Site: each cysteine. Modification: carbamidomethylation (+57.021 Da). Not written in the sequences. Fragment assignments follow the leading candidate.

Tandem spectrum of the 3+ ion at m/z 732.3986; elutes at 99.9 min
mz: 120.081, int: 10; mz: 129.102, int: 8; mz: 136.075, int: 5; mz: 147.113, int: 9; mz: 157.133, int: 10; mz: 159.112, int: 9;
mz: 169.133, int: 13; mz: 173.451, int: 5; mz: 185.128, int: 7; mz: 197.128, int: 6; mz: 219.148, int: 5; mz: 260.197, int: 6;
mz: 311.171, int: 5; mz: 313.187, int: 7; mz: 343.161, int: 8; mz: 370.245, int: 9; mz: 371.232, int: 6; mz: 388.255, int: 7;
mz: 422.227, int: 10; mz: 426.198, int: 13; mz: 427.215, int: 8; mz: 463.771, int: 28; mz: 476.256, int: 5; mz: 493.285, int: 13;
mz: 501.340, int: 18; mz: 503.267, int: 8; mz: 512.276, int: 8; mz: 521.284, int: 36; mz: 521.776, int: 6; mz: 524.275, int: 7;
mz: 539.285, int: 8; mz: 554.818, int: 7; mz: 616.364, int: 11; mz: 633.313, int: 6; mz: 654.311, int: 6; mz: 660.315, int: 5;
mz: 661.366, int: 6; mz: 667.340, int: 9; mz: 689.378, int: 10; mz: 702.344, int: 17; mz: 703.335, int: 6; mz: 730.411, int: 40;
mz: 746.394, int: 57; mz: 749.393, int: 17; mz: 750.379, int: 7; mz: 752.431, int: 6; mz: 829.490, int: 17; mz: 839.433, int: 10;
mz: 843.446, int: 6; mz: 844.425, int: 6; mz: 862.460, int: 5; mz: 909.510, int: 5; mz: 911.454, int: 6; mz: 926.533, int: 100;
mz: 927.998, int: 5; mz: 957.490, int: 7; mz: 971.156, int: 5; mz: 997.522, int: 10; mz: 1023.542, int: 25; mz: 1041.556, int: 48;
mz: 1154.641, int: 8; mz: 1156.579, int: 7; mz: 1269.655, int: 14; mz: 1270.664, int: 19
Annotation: {"926.533": "y8", "746.394": "b8", "1041.556": "b11", "730.411": "y6", "521.284": "b5", "463.771": "y8++", "1023.542": "b11-H2O", "1270.664": "b13 isotope", "501.340": "y4", "1269.655": "b13", "493.285": "a5", "426.198": "int. DPVN", "169.133": "int. PV-CO", "616.364": "y5", "157.133": "a2", "997.522": "y19-NH3++", "422.227": "b9++", "689.378": "b7", "147.113": "y1", "667.340": "int. PVNDLQ", "370.245": "y3-H2O", "512.276": "b11-H2O++", "343.161": "int. NDL", "539.285": "int. PVNDL", "1154.641": "b12", "129.102": "y1-H2O", "427.215": "int. PTLD", "185.128": "b2", "524.275": "int. PPTLD", "313.187": "b3", "388.255": "y3", "197.128": "int. PV", "371.232": "y3-NH3", "843.446": "b9", "260.197": "y2", "311.171": "int. PVN", "909.510": "y8-NH3"}
Candidate: LAQAHPAGPPTLDPVNDLQLK (confident, 99%)
PTMs: none; Chemical formula: C98H159N27O30; Calculated mass: 2194.1746 Da; Precursor mass error: -0.3 ppm; Backbone bonds with an ion: 15 of 20; Protein match: Superkiller complex protein 2 (SKIC2, Q15477); Protein positions: 971-991; Taxon: Homo sapiens; Neutral mass: 2194.174 Da; Residues the ladder does not order: L1-A2, A4-H5, P6-A7, P10-T11, P14-V15

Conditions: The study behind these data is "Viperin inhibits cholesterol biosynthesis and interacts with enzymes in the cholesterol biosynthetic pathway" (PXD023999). The biological source of the sample is Homo sapiens. The study asks how the antiviral protein viperin affects cholesterol biosynthesis and which proteins it binds. FLAG-tagged viperin or empty vector was expressed in HEK293T cells, and anti-FLAG immunoprecipitates were analysed by label-free proteomics in triplicate to define the viperin interactome. Recorded for this sample: strain: HEK293T; material: cells; genotype: 3x-FLAG-viperin overexpression; treatment: anti-FLAG pull-down; extract: anti-FLAG immunoprecipitation. The digest was prepared with trypsin. MS2 spectra: HCD, acquired on Orbitrap Fusion.